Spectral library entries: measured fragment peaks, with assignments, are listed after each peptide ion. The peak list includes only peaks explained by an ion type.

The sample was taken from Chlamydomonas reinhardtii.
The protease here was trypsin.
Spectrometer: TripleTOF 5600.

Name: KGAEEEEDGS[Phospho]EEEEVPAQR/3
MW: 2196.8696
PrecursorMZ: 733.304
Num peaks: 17
175.1195 3 y1
236.1362 7 y4^2
286.1514 7 y2-17
374.2213 7 y3
386.1989 10 b4
454.2423 10 y4-17
470.2342 4 y8-18^2
471.2619 100 y4
570.3329 28 y5
572.2270 7 b11-98^2
572.7260 7 b11-98^2 isotope
699.3819 24 y6
701.2614 7 b13-98^2
828.4175 14 y7
888.3749 7 b8
957.4706 7 y8
1272.4800 7 b12-98
Confidence: 99%